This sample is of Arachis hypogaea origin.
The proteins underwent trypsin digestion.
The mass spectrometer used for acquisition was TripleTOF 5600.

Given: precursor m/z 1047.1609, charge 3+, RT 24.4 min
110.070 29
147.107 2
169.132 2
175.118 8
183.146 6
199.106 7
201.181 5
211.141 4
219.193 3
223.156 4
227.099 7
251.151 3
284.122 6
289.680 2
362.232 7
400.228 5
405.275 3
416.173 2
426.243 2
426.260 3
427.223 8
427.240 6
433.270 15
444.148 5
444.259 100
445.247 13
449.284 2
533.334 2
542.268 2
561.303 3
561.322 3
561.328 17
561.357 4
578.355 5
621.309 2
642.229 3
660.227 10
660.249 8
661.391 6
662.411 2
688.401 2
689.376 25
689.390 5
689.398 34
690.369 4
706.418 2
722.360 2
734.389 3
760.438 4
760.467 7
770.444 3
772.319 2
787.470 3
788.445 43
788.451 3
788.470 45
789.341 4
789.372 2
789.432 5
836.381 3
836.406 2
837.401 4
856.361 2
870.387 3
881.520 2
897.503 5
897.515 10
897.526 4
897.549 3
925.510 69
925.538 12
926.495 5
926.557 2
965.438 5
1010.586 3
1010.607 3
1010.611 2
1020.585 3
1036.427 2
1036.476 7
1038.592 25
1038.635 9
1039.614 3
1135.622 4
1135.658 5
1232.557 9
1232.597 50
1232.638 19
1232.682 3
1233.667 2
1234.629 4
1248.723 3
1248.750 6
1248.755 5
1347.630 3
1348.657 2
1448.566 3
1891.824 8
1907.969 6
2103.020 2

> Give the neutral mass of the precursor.
3138.461 Da, which is the difference m/z − 1.00728 multiplied by 3.

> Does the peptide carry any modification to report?
Yes, it carries an iTRAQ 8-plex tag on the N-terminus and carbamidomethylation on C13.

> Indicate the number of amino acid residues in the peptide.
26 amino acid residues.

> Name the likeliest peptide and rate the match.
(itraq8)-GAQQVHIPIPEGC(cam)TDPVAENYDPTAR
Match confidence: confident

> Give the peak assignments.
110.070 immonium H; 175.118 y1; 223.156 int(HI-28); 251.151 int(HI); 362.232 b1; 405.275 a2; 426.243 y4-18; 427.223 y4-17; 433.270 b2; 444.259 y4; 533.334 a3; 542.268 y5-17; 561.328 b3; 689.390 b4; 722.360 y6; 760.467 a5; 770.444 b5-18; 788.451 b5; 836.381 y7; 897.526 a6; 925.510 b6; 965.438 y8; 1010.611 a7; 1020.585 b7-18; 1036.476 y9; 1038.592 b7; 1135.658 b8; 1232.597 y11; 1248.750 b9; 1347.630 y12; 1348.657 b22^2+; 1891.824 y17; 1907.969 b15